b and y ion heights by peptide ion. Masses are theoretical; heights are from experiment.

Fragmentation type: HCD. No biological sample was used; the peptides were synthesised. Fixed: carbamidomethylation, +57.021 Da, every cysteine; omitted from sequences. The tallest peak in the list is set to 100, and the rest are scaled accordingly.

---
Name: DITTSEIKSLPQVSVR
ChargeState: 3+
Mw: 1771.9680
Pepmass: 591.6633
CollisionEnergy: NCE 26
m_z: [229.118, 330.166, 343.203, 361.219, 431.214, 460.288, 507.309, 563.851, 588.346, 628.372, 647.288, 671.888, 685.399, 722.412, 760.372, 772.936, 798.483, 885.515, 975.499, 1013.610, 1088.583]
relInt: [17, 6, 25, 3, 1, 5, 3, 6, 4, 4, 2, 26, 36, 28, 1, 100, 3, 10, 7, 4, 3]
assignment: ["b2", "b3", "y6^2", "y3", "b4", "y4", "y9^2", "y10^2", "y5", "y11^2", "b6", "y12^2", "y6", "y13^2", "b7", "y14^2", "y7", "y8", "b9", "y9", "b10"]

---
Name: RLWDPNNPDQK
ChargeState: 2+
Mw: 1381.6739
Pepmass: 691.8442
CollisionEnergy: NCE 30
m_z: [147.113, 270.192, 275.171, 390.198, 448.722, 456.272, 487.251, 554.762, 571.299, 601.294, 715.337, 782.394, 812.390, 896.437, 927.417, 993.490, 1108.517, 1226.580, 1236.576]
relInt: [10, 2, 27, 2, 3, 7, 22, 4, 100, 5, 1, 13, 54, 40, 2, 1, 57, 1, 10]
assignment: ["y1", "b2", "y2", "y3", "b7^2", "b3", "y4", "b9^2", "b4", "y5", "y6", "b6", "y7", "b7", "y8", "b8", "b9", "y10", "b10"]

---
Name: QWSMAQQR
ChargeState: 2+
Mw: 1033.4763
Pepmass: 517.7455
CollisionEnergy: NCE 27
m_z: [175.119, 303.178, 315.145, 317.160, 360.677, 402.177, 431.236, 453.716, 502.273, 633.314, 720.346, 906.425]
relInt: [11, 13, 9, 3, 6, 2, 24, 1, 66, 28, 100, 7]
assignment: ["y1", "y2", "b2", "y5^2", "y6^2", "b3", "y3", "y7^2", "y4", "y5", "y6", "y7"]

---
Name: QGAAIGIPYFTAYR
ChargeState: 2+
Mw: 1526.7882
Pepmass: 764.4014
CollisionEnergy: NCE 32
m_z: [175.119, 186.087, 257.124, 328.162, 338.182, 409.219, 441.246, 459.229, 498.267, 510.267, 515.771, 611.351, 657.336, 820.399, 917.452, 1030.536, 1087.557, 1200.641, 1271.678, 1342.715, 1399.737]
relInt: [6, 10, 24, 21, 2, 3, 3, 3, 7, 4, 1, 1, 4, 3, 100, 8, 62, 16, 11, 3, 2]
assignment: ["y1", "b2", "b3", "b4", "y2", "y3", "b5", "y7^2", "b6", "y4", "y8^2", "b7", "y5", "y6", "y7", "y8", "y9", "y10", "y11", "y12", "y13"]

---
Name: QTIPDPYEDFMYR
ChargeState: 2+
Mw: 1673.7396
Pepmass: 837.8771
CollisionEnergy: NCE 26
m_z: [175.119, 230.114, 338.182, 343.198, 440.250, 560.742, 616.291, 618.255, 666.782, 723.324, 731.318, 860.361, 1023.424, 1120.477, 1235.504, 1332.557, 1445.641]
relInt: [7, 31, 2, 22, 2, 21, 2, 2, 54, 20, 5, 6, 2, 59, 7, 100, 5]
assignment: ["y1", "b2", "y2", "b3", "b4", "y8^2", "y4", "y9^2", "y10^2", "y11^2", "y5", "y6", "y7", "y8", "y9", "y10", "y11"]

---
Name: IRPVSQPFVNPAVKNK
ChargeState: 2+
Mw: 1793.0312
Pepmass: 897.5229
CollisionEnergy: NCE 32
m_z: [147.113, 261.156, 270.192, 389.251, 463.266, 488.319, 512.801, 569.822, 618.348, 656.409, 681.404, 824.470, 1024.594, 1138.637, 1306.727, 1405.795, 1533.890]
relInt: [17, 59, 28, 55, 26, 20, 24, 26, 13, 36, 27, 37, 47, 100, 52, 90, 32]
assignment: ["y1", "y2", "b2", "y3", "b8^2", "y4", "b9^2", "b10^2", "b11^2", "y6", "b6", "b15^2", "b9", "b10", "b12", "b13", "b14"]

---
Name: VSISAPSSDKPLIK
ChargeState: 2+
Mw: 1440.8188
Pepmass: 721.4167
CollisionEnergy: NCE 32
m_z: [147.113, 187.108, 260.197, 300.192, 373.281, 387.224, 400.747, 444.263, 458.261, 470.334, 492.790, 528.308, 571.824, 598.429, 628.366, 671.882, 713.456, 800.488, 887.520, 984.572, 1055.609, 1142.642, 1182.636, 1255.726, 1342.758]
relInt: [15, 15, 8, 4, 2, 7, 1, 2, 3, 33, 42, 12, 11, 15, 7, 7, 3, 5, 8, 100, 13, 27, 1, 3, 2]
assignment: ["y1", "b2", "y2", "b3", "y3", "b4", "y7^2", "y8^2", "b5", "y4", "y9^2", "y10^2", "y11^2", "y5", "y12^2", "y13^2", "y6", "y7", "y8", "y9", "y10", "y11", "b12", "y12", "y13"]

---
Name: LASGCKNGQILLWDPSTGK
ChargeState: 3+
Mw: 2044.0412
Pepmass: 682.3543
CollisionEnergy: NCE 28
m_z: [147.113, 185.128, 204.134, 305.182, 392.214, 395.690, 452.232, 458.719, 489.267, 508.774, 515.261, 565.316, 571.803, 604.294, 617.308, 628.345, 778.898, 788.372, 790.373, 887.451, 903.457, 916.431, 930.967, 949.975, 966.486, 1016.541, 1029.515, 1129.625, 1142.599, 1255.683]
relInt: [2, 25, 2, 5, 2, 1, 3, 28, 100, 1, 36, 1, 16, 30, 3, 2, 4, 2, 90, 6, 74, 40, 32, 1, 9, 37, 29, 5, 10, 2]
assignment: ["y1", "b2", "y2", "y3", "y4", "y7^2", "y8^2", "b9^2", "y5", "y9^2", "b10^2", "y10^2", "b11^2", "y6", "b6", "b12^2", "b14^2", "b8", "y7", "y16^2", "y8", "b9", "y17^2", "b18^2", "y18^2", "y9", "b10", "y10", "b11", "b12"]

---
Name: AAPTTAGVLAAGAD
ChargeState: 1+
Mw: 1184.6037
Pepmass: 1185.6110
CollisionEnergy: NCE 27
m_z: [240.134, 262.103, 333.140, 341.182, 404.178, 442.230, 513.267, 517.262, 570.288, 616.330, 669.357, 673.352, 744.389, 782.441, 845.436, 853.478, 924.515, 946.484, 981.536, 1043.537, 1052.573, 1114.574]
relInt: [1, 1, 4, 1, 5, 5, 12, 14, 16, 5, 84, 14, 8, 100, 5, 91, 72, 1, 33, 43, 29, 1]
assignment: ["b3", "y3", "y4", "b4", "y5", "b5", "b6", "y6", "b7", "y7", "b8", "y8", "y9", "b9", "y10", "b10", "b11", "y11", "b12", "y12", "b13", "y13"]

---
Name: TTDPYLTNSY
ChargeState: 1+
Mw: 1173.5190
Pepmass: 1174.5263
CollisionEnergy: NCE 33
m_z: [182.081, 203.103, 269.113, 318.130, 383.156, 415.182, 484.204, 578.246, 597.288, 691.330, 760.351, 792.377, 857.404, 906.420, 993.452]
relInt: [12, 17, 41, 100, 35, 96, 19, 98, 19, 98, 5, 38, 42, 6, 5]
assignment: ["y1", "b2", "y2", "b3", "y3", "b4", "y4", "b5", "y5", "b6", "y6", "b7", "y7", "b8", "b9"]

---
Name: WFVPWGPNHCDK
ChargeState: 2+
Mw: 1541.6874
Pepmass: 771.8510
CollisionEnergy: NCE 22
m_z: [147.113, 262.140, 334.155, 433.223, 555.743, 605.277, 678.811, 770.325, 773.377, 827.346, 1013.426, 1110.479, 1209.547, 1396.589]
relInt: [2, 2, 65, 37, 58, 34, 2, 6, 3, 8, 4, 100, 9, 2]
assignment: ["y1", "y2", "b2", "b3", "y9^2", "y10^2", "y11^2", "y6", "b6", "y7", "y8", "y9", "y10", "b11"]